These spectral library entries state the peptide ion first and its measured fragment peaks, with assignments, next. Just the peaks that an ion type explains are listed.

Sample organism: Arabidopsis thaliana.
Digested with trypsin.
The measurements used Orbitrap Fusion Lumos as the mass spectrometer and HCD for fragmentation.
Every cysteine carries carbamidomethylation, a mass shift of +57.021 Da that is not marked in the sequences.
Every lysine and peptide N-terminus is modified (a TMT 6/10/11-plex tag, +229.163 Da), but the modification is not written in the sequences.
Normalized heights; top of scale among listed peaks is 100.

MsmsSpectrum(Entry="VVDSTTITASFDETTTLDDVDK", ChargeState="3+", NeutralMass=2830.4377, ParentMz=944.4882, ions={120.081: (13.8, "Imm-F"), 230.170: (100.0, "intact tag"), 301.244: (26.1, "a1"), 329.239: (47.7, "b1"), 376.277: (50.9, "y1"), 491.304: (11.7, "y2"), 590.376: (8.2, "y3"), 731.413: (7.8, "b5"), 814.451: (7.3, "b6-H2O"), 820.428: (20.0, "y5"), 832.461: (14.5, "b6"), 849.408: (8.5, "y13-NH3++"), 933.508: (11.6, "y6"), 1028.582: (10.8, "b8-H2O"), 1034.557: (10.1, "y7"), 1046.592: (9.7, "b8"), 1099.625: (6.2, "b9-H2O"), 1117.623: (6.6, "b9"), 1135.601: (8.0, "y8"), 1186.663: (8.7, "b10-H2O")})
Confidence: almost certain